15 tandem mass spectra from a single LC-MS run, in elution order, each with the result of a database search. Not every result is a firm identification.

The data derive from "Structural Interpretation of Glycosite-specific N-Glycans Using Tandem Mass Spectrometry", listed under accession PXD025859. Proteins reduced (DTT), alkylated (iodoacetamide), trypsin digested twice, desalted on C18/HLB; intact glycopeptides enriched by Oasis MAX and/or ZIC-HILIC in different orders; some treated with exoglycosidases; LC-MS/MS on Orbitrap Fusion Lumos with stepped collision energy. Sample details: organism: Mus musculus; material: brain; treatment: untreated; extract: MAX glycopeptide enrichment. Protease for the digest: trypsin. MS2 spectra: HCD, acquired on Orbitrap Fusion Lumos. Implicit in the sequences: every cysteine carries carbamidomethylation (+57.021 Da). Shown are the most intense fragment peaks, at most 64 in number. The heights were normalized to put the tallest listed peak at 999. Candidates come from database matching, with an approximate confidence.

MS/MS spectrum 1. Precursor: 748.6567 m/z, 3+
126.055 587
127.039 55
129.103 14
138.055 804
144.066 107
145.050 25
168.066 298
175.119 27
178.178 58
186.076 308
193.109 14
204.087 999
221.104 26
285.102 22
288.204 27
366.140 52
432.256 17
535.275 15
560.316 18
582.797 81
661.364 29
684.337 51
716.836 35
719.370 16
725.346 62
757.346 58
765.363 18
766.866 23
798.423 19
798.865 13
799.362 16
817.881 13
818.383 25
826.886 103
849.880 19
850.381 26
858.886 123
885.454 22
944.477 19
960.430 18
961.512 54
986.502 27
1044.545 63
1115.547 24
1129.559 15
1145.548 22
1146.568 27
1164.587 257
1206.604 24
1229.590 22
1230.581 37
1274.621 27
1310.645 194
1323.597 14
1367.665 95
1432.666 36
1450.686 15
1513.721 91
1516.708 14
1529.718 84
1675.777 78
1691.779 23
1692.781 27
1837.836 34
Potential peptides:
* HM[Oxidation]N[Glycan:HexNAc2Hex2]ETSHTQGSLR - high, 90%
Formula: C87H142N24O43S | Calculated monoisotopic mass: 2242.9383 Da | Order not fixed by the main ion series: H1-M2, G10-S11
Peak assignments: 175.119 -> y1, 288.204 -> y2, 432.256 -> y4, 560.316 -> y5, 661.364 -> y6, 798.423 -> y7, 885.454 -> y8, 986.502 -> y9, 1115.547 -> y10, 1229.590 -> y11, 285.102 -> b2, 221.104 -> b2-64, 138.055 -> oxonium HexNAc fragment, 144.066 -> oxonium HexNAc fragment, 168.066 -> oxonium HexNAc-2H2O, 186.076 -> oxonium HexNAc-H2O, 204.087 -> oxonium HexNAc, 366.140 -> oxonium HexHexNAc, 757.346 -> Y0^2+, 858.886 -> Y1^2+, 960.430 -> Y2^2+

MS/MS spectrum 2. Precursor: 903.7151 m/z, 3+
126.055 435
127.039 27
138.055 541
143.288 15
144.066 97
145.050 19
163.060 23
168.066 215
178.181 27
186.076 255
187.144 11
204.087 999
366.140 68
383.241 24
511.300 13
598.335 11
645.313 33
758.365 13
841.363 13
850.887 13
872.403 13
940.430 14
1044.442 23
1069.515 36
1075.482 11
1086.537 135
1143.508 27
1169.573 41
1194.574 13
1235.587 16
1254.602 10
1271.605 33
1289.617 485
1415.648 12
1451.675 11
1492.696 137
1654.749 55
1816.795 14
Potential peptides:
* TLN[Glycan:HexNAc4Hex5]CSGAHVK - high, 90%
Formula: C106H177N19O60S | Calculated monoisotopic mass: 2708.1104 Da | Organism: Mus musculus | Order not fixed by the main ion series: T1-L2, G6-A7
Peak assignments: 383.241 -> y3, 511.300 -> y5, 598.335 -> y6, 758.365 -> y7, 872.403 -> y8, 841.363 -> b8, 940.430 -> b9, 187.144 -> a2, 138.055 -> oxonium HexNAc fragment, 144.066 -> oxonium HexNAc fragment, 168.066 -> oxonium HexNAc-2H2O, 186.076 -> oxonium HexNAc-H2O, 204.087 -> oxonium HexNAc, 366.140 -> oxonium HexHexNAc, 645.313 -> Y1^2+, 1086.537 -> Y0, 1289.617 -> Y1, 1492.696 -> Y2, 1654.749 -> Y3, 1816.795 -> Y4

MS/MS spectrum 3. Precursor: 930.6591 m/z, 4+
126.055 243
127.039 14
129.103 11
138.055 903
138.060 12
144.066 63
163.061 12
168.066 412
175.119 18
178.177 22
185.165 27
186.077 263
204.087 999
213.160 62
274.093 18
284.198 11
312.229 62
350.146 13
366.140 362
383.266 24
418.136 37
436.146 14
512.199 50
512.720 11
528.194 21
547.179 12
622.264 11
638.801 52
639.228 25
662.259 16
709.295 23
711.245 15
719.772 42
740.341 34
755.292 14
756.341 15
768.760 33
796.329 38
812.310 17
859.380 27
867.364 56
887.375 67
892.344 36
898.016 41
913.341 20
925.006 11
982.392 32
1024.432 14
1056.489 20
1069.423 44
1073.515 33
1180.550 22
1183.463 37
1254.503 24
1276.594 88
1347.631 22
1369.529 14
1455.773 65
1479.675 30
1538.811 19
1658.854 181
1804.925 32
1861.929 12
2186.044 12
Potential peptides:
* VLVAPPSEEANTTK carrying about 2264 Da of N-glycan of unsettled composition - high, 90%
Peak assignments: 1073.515 -> y10, 213.160 -> b2, 312.229 -> b3, 383.266 -> b4, 129.103 -> y1-18, 1056.489 -> y10-17, 185.165 -> a2, 138.055 -> oxonium HexNAc fragment, 144.066 -> oxonium HexNAc fragment, 168.066 -> oxonium HexNAc-2H2O, 186.077 -> oxonium HexNAc-H2O, 204.087 -> oxonium HexNAc, 366.140 -> oxonium HexHexNAc, 512.199 -> oxonium HexHexNAcFuc, 528.194 -> oxonium Hex2HexNAc, 1455.773 -> Y0, 1658.854 -> Y1, 1804.925 -> Y1+Fuc, 1861.929 -> Y2, 2186.044 -> Y4, 284.198 -> internal-LVA

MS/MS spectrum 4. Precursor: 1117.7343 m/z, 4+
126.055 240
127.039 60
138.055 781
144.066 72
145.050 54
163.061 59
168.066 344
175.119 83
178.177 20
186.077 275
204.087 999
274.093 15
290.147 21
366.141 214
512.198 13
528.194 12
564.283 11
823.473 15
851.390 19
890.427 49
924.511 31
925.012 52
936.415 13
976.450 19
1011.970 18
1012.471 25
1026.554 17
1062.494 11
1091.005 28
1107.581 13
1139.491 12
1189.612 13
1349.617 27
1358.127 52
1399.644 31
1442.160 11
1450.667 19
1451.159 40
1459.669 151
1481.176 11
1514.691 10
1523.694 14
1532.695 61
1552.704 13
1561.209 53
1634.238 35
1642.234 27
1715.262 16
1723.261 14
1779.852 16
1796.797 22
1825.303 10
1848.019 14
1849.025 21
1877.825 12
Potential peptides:
* IGSYNGTAGDSLSYHQGRPFSTEDR, glycosylated (about 1753 Da of glycan, composition uncertain) - high, 90%
Peak assignments: 175.119 -> y1, 290.147 -> y2, 851.390 -> y7, 1779.852 -> y15, 890.427 -> y15^2+, 976.450 -> y17^2+, 1011.970 -> y18^2+, 1062.494 -> y19^2+, 1091.005 -> y20^2+, 936.415 -> b10, 138.055 -> oxonium HexNAc fragment, 144.066 -> oxonium HexNAc fragment, 168.066 -> oxonium HexNAc-2H2O, 186.077 -> oxonium HexNAc-H2O, 204.087 -> oxonium HexNAc, 366.141 -> oxonium HexHexNAc, 512.198 -> oxonium HexHexNAcFuc, 528.194 -> oxonium Hex2HexNAc, 1358.127 -> Y0^2+, 1459.669 -> Y1^2+, 1532.695 -> Y1+Fuc^2+, 1561.209 -> Y2^2+, 1634.238 -> Y2+Fuc^2+, 1642.234 -> Y3^2+, 1723.261 -> Y4^2+, 1012.471 -> y18^2+ M+1

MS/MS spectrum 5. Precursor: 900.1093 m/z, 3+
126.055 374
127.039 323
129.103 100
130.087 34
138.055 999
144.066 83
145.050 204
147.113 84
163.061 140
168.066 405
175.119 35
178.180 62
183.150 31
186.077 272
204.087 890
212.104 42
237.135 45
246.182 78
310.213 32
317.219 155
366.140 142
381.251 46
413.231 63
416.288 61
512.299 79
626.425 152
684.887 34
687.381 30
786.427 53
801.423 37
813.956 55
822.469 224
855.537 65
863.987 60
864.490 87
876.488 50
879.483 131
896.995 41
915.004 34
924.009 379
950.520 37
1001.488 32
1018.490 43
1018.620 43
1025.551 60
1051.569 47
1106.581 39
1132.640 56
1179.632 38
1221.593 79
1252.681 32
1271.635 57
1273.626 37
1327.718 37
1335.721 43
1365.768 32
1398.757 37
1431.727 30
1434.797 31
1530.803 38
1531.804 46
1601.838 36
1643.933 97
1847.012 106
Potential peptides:
* KFHVN[Glycan:HexNAc2Hex4]YTQPLVAVK - high, 90%
Formula: C118H188N22O49 | Calculated monoisotopic mass: 2697.2896 Da | Order not fixed by the main ion series: K1-F2, N5-Y6, T7-Q8, P9-L10
Peak assignments: 147.113 -> y1, 246.182 -> y2, 317.219 -> y3, 416.288 -> y4, 626.425 -> y6, 855.537 -> y8, 1132.640 -> y10, 684.887 -> y12^2+, 413.231 -> b3, 512.299 -> b4, 1327.718 -> b11, 1398.757 -> b12, 129.103 -> y1-18, 130.087 -> y1-17, 1001.488 -> b8-17, 138.055 -> oxonium HexNAc fragment, 144.066 -> oxonium HexNAc fragment, 168.066 -> oxonium HexNAc-2H2O, 186.077 -> oxonium HexNAc-H2O, 204.087 -> oxonium HexNAc, 366.140 -> oxonium HexHexNAc, 822.469 -> Y0^2+, 924.009 -> Y1^2+, 1025.551 -> Y2^2+, 1106.581 -> Y3^2+, 1643.933 -> Y0, 1847.012 -> Y1, 237.135 -> internal-HV, 310.213 -> internal-PLV, 381.251 -> internal-PLVA

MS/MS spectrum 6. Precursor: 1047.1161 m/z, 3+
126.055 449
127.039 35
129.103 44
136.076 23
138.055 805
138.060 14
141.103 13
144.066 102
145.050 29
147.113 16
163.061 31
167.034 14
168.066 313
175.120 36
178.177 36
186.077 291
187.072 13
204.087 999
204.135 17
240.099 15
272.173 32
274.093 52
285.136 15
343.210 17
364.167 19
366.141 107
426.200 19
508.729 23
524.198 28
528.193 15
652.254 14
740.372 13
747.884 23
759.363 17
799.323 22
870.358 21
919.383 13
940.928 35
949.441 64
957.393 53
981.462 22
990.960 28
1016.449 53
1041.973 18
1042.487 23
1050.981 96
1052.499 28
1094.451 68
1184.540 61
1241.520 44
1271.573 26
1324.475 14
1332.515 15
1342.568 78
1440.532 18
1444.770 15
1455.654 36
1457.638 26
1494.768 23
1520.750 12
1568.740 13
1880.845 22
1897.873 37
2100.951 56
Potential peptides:
* GNGTLITFHSAFQCCGK carrying about 1241 Da of N-glycan of unsettled composition - high, 90%
Peak assignments: 147.113 -> y1, 204.135 -> y2, 364.167 -> y3, 524.198 -> y4, 652.254 -> y5, 799.323 -> y6, 870.358 -> y7, 957.393 -> y8, 1094.451 -> y9, 1241.520 -> y10, 1342.568 -> y11, 1455.654 -> y12, 1568.740 -> y13, 129.103 -> y1-18, 426.200 -> b5-17, 138.055 -> oxonium HexNAc fragment, 144.066 -> oxonium HexNAc fragment, 168.066 -> oxonium HexNAc-2H2O, 186.077 -> oxonium HexNAc-H2O, 204.087 -> oxonium HexNAc, 366.141 -> oxonium HexHexNAc, 528.193 -> oxonium Hex2HexNAc, 949.441 -> Y0^2+, 1050.981 -> Y1^2+, 1897.873 -> Y0, 2100.951 -> Y1, 285.136 -> internal-FH

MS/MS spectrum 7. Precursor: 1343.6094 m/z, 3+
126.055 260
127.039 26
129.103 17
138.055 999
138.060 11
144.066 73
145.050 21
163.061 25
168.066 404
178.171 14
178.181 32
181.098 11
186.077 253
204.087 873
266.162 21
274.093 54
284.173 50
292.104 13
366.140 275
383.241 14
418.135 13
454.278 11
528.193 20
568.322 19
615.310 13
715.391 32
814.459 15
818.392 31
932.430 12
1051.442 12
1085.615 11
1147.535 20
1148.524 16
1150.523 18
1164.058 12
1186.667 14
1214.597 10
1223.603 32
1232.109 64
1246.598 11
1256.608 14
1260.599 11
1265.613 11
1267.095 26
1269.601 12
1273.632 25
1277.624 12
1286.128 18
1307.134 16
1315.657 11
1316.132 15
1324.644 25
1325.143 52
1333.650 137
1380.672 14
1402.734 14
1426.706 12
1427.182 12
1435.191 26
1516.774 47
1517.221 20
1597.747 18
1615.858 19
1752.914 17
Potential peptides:
* FQNSSFHVNSETGTLVFNAVHK, glycosylated (about 1566 Da of glycan, composition uncertain) - high, 90%
Peak assignments: 284.173 -> y2, 383.241 -> y3, 454.278 -> y4, 568.322 -> y5, 715.391 -> y6, 814.459 -> y7, 1085.615 -> y10, 1186.667 -> y11, 1402.734 -> y13, 1516.774 -> y14, 1615.858 -> y15, 1752.914 -> y16, 1148.524 -> b10, 129.103 -> y1-18, 266.162 -> y2-18, 138.055 -> oxonium HexNAc fragment, 144.066 -> oxonium HexNAc fragment, 168.066 -> oxonium HexNAc-2H2O, 186.077 -> oxonium HexNAc-H2O, 204.087 -> oxonium HexNAc, 366.140 -> oxonium HexHexNAc, 528.193 -> oxonium Hex2HexNAc, 1232.109 -> Y0^2+, 1333.650 -> Y1^2+, 1435.191 -> Y2^2+

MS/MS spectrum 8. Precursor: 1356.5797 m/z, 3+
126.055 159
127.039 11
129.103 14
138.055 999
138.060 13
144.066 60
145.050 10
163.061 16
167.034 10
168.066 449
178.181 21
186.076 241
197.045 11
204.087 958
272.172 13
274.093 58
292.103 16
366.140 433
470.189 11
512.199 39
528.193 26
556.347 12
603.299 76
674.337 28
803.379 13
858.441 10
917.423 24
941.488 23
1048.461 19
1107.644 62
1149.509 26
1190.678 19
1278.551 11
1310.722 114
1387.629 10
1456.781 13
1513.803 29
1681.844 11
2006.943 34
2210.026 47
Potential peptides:
* AVISMLNETMNEAPEETK, glycosylated (about 2061 Da of glycan, composition uncertain) - high, 90%
Peak assignments: 603.299 -> y5, 674.337 -> y6, 803.379 -> y7, 917.423 -> y8, 1048.461 -> y9, 1149.509 -> y10, 1278.551 -> y11, 858.441 -> b8, 129.103 -> y1-18, 1387.629 -> b13-17, 138.055 -> oxonium HexNAc fragment, 144.066 -> oxonium HexNAc fragment, 168.066 -> oxonium HexNAc-2H2O, 186.076 -> oxonium HexNAc-H2O, 204.087 -> oxonium HexNAc, 366.140 -> oxonium HexHexNAc, 512.199 -> oxonium HexHexNAcFuc, 528.193 -> oxonium Hex2HexNAc, 2006.943 -> Y0, 2210.026 -> Y1

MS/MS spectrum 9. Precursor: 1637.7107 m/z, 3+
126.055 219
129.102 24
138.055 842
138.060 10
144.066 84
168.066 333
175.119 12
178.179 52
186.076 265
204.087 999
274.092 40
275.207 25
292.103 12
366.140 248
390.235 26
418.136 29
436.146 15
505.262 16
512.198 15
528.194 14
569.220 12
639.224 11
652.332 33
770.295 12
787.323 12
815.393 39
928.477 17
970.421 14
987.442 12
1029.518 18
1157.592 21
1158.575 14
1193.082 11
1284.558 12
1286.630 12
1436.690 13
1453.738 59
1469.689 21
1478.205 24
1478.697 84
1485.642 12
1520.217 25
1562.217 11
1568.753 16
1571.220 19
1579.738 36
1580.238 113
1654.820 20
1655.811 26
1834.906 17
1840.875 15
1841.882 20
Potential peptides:
* VDQNDNTSLQWSNPAQQTLYFDDKK carrying about 1956 Da of N-glycan of unsettled composition - high, 90%
Peak assignments: 275.207 -> y2, 390.235 -> y3, 505.262 -> y4, 652.332 -> y5, 815.393 -> y6, 928.477 -> y7, 1029.518 -> y8, 1157.592 -> y9, 1453.738 -> y12, 1654.820 -> y14, 1840.875 -> y15, 787.323 -> b7, 987.442 -> b9, 129.102 -> y1-18, 1436.690 -> y12-17, 770.295 -> b7-17, 970.421 -> b9-17, 1284.558 -> b11-17, 1485.642 -> b13-17, 138.055 -> oxonium HexNAc fragment, 144.066 -> oxonium HexNAc fragment, 168.066 -> oxonium HexNAc-2H2O, 186.076 -> oxonium HexNAc-H2O, 204.087 -> oxonium HexNAc, 366.140 -> oxonium HexHexNAc, 512.198 -> oxonium HexHexNAcFuc, 528.194 -> oxonium Hex2HexNAc, 1478.205 -> Y0^2+, 1579.738 -> Y1^2+, 1580.238 -> Y1^2+ M+1, 1655.811 -> y14 M+1, 1841.882 -> y15 M+1

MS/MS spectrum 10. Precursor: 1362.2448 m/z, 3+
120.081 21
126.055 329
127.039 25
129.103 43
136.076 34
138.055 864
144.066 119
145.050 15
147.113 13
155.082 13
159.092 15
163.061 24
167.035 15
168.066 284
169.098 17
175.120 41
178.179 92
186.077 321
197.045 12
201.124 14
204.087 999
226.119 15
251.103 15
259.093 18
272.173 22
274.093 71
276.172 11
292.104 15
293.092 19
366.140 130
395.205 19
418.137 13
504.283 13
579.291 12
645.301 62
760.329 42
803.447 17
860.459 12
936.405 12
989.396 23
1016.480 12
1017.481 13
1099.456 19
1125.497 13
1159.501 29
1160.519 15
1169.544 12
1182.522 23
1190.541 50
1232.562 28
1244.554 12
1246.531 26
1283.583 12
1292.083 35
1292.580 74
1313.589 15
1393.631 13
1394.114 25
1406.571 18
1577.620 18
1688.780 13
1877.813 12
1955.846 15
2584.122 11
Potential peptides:
* FKLDWLGNCSGLNDDSYGYR carrying about 1705 Da of N-glycan of unsettled composition - high, 90%
Peak assignments: 175.120 -> y1, 395.205 -> y3, 645.301 -> y5, 760.329 -> y6, 989.396 -> y8, 1159.501 -> y10, 1246.531 -> y11, 1406.571 -> y12, 1577.620 -> y14, 276.172 -> b2, 504.283 -> b4, 803.447 -> b6, 138.055 -> oxonium HexNAc fragment, 144.066 -> oxonium HexNAc fragment, 168.066 -> oxonium HexNAc-2H2O, 186.077 -> oxonium HexNAc-H2O, 204.087 -> oxonium HexNAc, 366.140 -> oxonium HexHexNAc, 1190.541 -> Y0^2+, 1292.083 -> Y1^2+, 1393.631 -> Y2^2+, 251.103 -> internal-SY, 120.081 -> immonium F, 136.076 -> immonium Y, 159.092 -> immonium W, 1292.580 -> Y1^2+ M+1

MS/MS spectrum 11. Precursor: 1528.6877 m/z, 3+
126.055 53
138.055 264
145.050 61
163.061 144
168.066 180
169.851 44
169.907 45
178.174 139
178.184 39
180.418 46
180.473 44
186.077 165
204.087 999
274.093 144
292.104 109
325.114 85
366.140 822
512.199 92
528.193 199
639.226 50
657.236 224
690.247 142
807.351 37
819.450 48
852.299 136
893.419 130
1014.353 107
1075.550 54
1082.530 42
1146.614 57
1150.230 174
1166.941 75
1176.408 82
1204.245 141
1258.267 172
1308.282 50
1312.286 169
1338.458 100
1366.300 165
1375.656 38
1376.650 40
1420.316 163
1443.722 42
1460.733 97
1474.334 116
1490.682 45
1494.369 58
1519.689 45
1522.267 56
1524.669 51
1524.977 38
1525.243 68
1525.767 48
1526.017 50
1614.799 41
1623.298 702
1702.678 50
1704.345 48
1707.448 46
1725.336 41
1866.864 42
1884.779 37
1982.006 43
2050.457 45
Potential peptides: none found

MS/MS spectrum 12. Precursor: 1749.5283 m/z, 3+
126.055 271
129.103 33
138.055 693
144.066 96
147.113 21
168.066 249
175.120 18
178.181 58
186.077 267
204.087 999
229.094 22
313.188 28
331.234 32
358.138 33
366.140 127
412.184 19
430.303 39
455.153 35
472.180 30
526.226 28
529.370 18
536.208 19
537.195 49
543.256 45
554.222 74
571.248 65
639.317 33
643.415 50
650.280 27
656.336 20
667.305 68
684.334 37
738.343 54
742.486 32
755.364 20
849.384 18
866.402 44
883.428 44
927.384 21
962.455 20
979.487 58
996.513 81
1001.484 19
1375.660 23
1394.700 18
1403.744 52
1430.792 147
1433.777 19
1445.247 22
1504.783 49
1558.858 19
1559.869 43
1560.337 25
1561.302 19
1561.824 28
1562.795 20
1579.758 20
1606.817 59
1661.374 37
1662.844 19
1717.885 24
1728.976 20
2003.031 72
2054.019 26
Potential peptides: no peptide assigned

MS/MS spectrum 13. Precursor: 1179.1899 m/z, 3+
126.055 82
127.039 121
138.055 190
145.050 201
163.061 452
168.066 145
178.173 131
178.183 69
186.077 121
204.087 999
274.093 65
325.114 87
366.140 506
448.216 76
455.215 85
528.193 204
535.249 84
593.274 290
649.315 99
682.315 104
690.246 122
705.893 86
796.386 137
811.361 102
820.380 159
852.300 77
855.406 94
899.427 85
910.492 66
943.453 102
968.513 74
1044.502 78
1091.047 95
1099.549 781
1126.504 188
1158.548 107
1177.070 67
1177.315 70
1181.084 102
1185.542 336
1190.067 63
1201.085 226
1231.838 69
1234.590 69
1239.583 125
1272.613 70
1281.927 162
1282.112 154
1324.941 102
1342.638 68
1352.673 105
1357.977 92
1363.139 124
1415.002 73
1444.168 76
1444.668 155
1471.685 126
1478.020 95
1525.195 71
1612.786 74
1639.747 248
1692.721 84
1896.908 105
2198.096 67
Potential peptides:
* TNN[Glycan:HexNAc2Hex7]ISILLSDLEFSDTGR - high, 90%
Formula: C143H235N25O77 | Calculated monoisotopic mass: 3534.5242 Da | Organism: Mus musculus | Order not fixed by the main ion series: T1-I6, S9-L11, D15-R18
Peak assignments: 448.216 -> y4, 535.249 -> y5, 682.315 -> y6, 811.361 -> y7, 1126.504 -> y10, 1239.583 -> y11, 1352.673 -> y12, 138.055 -> oxonium HexNAc fragment, 168.066 -> oxonium HexNAc-2H2O, 186.077 -> oxonium HexNAc-H2O, 204.087 -> oxonium HexNAc, 366.140 -> oxonium HexHexNAc, 528.193 -> oxonium Hex2HexNAc, 1099.549 -> Y1^2+, 1201.085 -> Y2^2+, 1282.112 -> Y3^2+, 1363.139 -> Y4^2+, 1444.168 -> Y5^2+, 2198.096 -> Y1, 1444.668 -> Y5^2+ M+1

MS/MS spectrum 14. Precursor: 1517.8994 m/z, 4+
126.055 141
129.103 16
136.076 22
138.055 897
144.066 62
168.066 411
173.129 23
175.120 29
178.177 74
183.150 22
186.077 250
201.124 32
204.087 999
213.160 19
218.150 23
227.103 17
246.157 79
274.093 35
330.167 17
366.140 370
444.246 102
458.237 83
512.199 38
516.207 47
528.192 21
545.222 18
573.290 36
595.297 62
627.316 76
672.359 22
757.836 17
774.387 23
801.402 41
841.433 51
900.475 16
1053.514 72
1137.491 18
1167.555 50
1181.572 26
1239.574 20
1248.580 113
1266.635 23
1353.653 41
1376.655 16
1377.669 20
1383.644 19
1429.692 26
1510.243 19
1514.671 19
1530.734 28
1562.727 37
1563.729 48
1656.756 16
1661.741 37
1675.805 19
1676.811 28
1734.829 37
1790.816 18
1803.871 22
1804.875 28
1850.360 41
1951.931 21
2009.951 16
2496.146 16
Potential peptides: unassigned

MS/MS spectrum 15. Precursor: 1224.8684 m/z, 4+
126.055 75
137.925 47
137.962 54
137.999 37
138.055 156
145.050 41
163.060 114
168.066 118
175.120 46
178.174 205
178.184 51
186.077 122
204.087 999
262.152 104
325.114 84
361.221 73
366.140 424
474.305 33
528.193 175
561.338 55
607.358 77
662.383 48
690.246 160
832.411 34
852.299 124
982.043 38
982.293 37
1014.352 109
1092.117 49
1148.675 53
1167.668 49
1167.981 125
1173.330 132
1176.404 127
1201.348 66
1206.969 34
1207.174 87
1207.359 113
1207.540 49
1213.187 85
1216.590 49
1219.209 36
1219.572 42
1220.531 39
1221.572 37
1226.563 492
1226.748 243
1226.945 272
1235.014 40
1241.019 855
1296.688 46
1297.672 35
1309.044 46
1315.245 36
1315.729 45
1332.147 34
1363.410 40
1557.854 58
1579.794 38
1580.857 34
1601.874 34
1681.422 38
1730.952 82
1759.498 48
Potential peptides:
* GHLVLSPPPPHTGPALISALNILEGFN[Glycan:HexNAc2Hex6]LTSLVSR - high, 90%
Formula: C213H347N45O85 | Calculated monoisotopic mass: 4895.4214 Da | Order not fixed by the main ion series: G1-S6, P7-I22, G25-F26, N27-L28
Peak assignments: 175.120 -> y1, 262.152 -> y2, 361.221 -> y3, 474.305 -> y4, 561.338 -> y5, 662.383 -> y6, 607.358 -> b6, 1092.117 -> b22^2+, 1148.675 -> b23^2+, 1213.187 -> b24^2+, 1315.245 -> b26^2+, 138.055 -> oxonium HexNAc fragment, 168.066 -> oxonium HexNAc-2H2O, 186.077 -> oxonium HexNAc-H2O, 204.087 -> oxonium HexNAc, 366.140 -> oxonium HexHexNAc, 528.193 -> oxonium Hex2HexNAc, 1173.330 -> Y0^3+, 1241.019 -> Y1^3+, 1759.498 -> Y0^2+